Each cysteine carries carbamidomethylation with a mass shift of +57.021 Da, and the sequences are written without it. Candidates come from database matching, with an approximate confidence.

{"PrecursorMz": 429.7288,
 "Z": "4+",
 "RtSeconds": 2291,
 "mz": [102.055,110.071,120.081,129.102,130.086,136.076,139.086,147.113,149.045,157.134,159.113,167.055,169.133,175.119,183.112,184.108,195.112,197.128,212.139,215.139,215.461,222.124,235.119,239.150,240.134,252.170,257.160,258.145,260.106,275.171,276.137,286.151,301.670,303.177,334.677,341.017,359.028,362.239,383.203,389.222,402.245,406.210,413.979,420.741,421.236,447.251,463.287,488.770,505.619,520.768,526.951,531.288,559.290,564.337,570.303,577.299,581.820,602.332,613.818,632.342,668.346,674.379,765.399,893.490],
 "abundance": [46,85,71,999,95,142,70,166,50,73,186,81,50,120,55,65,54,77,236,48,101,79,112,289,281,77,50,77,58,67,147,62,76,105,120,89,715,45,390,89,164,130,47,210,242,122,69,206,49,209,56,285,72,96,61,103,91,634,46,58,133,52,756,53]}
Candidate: M[Oxidation]KLTSVM[Oxidation]KPHEVQR
Confidence: secure
Calculated monoisotopic mass: 1714.8858 Da
Precursor mass error: +0.1 ppm
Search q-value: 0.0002
Measured neutral mass: 1714.886 Da
Order not fixed by the main ion series: M1-K2
Ion assignments:
imm. E: 102.055
imm. H: 110.071
y1: 175.119
b3++: 195.112
b2-CH4SO: 212.139
b2: 276.137
y2-NH3: 286.151
y2: 303.177
y5++: 334.677
y6++: 383.203
b3: 389.222
y3: 402.245
y7++: 447.251
y8-CH4SO++: 488.770
y8++: 520.768
y4: 531.288
b5-H2O: 559.290
y9++: 570.303
b5: 577.299
y10-CH4SO++: 581.820
y10++: 613.818
y5: 668.346
y6: 765.399
y7: 893.490

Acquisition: Peptides were generated by digestion with trypsin.